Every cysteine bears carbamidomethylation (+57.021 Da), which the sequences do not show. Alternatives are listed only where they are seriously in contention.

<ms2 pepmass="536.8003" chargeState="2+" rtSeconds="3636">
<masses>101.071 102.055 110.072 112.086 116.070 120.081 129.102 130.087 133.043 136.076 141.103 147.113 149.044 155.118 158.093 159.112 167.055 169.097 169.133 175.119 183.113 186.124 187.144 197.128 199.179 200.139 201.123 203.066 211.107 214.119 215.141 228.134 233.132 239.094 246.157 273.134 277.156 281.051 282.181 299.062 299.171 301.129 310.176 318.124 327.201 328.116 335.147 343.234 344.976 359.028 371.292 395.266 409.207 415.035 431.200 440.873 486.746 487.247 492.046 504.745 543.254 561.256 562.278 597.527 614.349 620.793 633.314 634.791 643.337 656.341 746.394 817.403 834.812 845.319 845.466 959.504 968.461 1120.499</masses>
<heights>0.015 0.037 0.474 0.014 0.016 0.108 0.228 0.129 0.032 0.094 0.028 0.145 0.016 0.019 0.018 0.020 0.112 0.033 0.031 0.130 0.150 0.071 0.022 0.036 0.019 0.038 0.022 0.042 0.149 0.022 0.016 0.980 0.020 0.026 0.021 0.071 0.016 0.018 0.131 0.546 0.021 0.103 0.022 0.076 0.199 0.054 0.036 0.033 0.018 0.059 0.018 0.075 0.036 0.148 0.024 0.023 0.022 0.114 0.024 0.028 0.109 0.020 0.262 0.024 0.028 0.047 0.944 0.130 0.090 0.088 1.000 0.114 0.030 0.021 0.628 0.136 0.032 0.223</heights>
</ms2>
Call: LNVLANICR - near certain
Matched intensity: 52% | Bonds covered: 7 of 8 | Protein match: 2-oxoglutarate dehydrogenase, mitochondrial (Ogdh2, Q95T35) | Protein positions: 333-341 | Species: Drosophila melanogaster | Observed mass: 1071.586 Da | Order taken from the database: N6-I7
Fragment assignments:
y1	175.119
y2	335.147
y4	562.278
y5	633.314
y6	746.394
y7	845.466
y8	959.504
b2	228.134
b3	327.201
y1-NH3	158.093
y2-NH3	318.124
y3-NH3	431.200
b2-NH3	211.107
b3-NH3	310.176
a2	200.139
internal NV-CO	186.124
internal NV	214.119
internal LAN	299.171
immonium R-NH3	112.086
immonium C(cam)	133.043

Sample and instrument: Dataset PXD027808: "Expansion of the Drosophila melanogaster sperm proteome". Source organism: Drosophila melanogaster. Sample conditions: strain: w1118; material: sperm from seminal vesicles; time: 7 days old; medium: cornmeal medium. Digestion of the proteins employed trypsin. Note that the instrument was Q Exactive.